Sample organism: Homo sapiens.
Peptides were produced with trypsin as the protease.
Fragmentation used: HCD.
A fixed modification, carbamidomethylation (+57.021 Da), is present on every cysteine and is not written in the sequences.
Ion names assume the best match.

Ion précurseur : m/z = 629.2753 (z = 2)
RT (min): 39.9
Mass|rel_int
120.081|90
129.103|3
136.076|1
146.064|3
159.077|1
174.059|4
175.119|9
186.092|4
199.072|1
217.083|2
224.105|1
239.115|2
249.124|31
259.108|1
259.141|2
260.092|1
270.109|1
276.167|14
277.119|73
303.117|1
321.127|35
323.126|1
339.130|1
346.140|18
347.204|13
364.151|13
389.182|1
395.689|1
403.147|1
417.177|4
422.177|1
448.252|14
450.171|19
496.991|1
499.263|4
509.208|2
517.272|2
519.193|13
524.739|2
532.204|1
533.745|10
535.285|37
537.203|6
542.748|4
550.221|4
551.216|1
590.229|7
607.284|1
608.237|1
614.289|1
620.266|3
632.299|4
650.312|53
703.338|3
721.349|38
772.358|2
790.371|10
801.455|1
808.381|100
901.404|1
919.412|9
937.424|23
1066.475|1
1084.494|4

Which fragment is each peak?
175.12 → y_1+ +R
276.17 → y_2+ +T
347.20 → y_3+ +A
448.25 → y_4+ +T
535.29 → y_5+ +S
650.31 → y_6+ +D
721.35 → y_7+ +A
808.38 → y_8+ +S
937.42 → y_9+ +E
1084.49 → y_10+ +F
542.75 → y_10++
174.06 → b_1+ +(+42.01)-M
321.13 → b_2+ +F
450.17 → b_3+ +E
537.20 → b_4+ +S
608.24 → b_5+ +A
259.14 → y_2-NH3+
517.27 → y_5-H2O+
632.30 → y_6-H2O+
703.34 → y_7-H2O+
790.37 → y_8-H2O+
395.69 → y_8-H2O++
919.41 → y_9-H2O+
1066.48 → y_10-H2O+
533.75 → y_10-H2O++
303.12 → b_2-H2O+
519.19 → b_4-H2O+
590.23 → b_5-H2O+
146.06 → a_1+
422.18 → a_3+
509.21 → a_4+
620.27 → parent-H2O++
159.08 → internal-SA
199.07 → internal-ES-H2O
217.08 → internal-ES
249.12 → internal-FE-CO
259.11 → internal-FE-H2O
277.12 → internal-FE
346.14 → internal-FES-H2O
364.15 → internal-FES
403.15 → internal-ESAD
120.08 → imm(F)

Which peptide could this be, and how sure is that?
(+42.01)-MFESADSTATR
Confidence in the match: high, 99%

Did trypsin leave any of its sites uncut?
None were missed.

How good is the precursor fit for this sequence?
The mass error is +1.4 ppm, as the calculated m/z is 629.2744.